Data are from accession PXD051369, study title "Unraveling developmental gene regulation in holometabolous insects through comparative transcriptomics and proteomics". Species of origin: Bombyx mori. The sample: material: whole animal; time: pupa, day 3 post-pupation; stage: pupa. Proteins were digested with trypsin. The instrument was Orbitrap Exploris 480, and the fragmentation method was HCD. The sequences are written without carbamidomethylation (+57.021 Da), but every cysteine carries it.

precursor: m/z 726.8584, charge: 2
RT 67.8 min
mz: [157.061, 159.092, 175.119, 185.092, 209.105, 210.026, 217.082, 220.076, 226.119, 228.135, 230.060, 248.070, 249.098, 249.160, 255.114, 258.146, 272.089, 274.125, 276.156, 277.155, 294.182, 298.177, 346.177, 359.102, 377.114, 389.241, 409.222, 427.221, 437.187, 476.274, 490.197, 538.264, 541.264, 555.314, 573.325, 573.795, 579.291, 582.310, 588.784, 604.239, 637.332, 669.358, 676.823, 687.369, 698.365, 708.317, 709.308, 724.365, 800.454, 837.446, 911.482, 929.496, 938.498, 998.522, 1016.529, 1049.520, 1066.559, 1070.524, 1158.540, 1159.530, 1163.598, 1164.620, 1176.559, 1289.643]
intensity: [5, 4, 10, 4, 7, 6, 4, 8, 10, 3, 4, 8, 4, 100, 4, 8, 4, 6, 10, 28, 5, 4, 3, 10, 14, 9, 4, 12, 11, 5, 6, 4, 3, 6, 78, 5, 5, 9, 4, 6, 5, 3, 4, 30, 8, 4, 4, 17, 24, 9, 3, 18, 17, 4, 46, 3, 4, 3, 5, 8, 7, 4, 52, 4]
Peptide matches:
1) YLCSELNPSLEK, probability 99%
PTMs: only the fixed ones
Molecular formula: C63H101N15O22S
Monoisotopic mass: 1451.6966 Da
Precursor mass error: +3.9 ppm
Share of listed intensity explained: 73%
Backbone bonds with an ion: 10 of 11
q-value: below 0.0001
Species: Bombyx mori
Residues whose order the peaks leave open: E11-K12
Identified fragments:
- 276.156: y2
- 389.241: y3
- 476.274: y4
- 573.325: y5
- 687.369: y6
- 800.454: y7
- 929.496: y8
- 1016.529: y9
- 1176.559: y10
- 588.784: y10++
- 1289.643: y11
- 277.155: b2
- 437.187: b3
- 258.146: y2-H2O
- 555.314: y5-H2O
- 669.358: y6-H2O
- 911.482: y8-H2O
- 998.522: y9-H2O
- 1158.540: y10-H2O
- 249.160: a2
- 185.092: int(PS)
- 217.082: int(SE)
- 220.076: int(CS-CO)
- 228.135: int(LN)
- 230.060: int(CS-H2O)
- 248.070: int(CS)
- 274.125: int(LC)
- 298.177: int(PSL)
- 359.102: int(CSE-H2O)
- 377.114: int(CSE)
- 427.221: int(PSLE)
- 490.197: int(LCSE)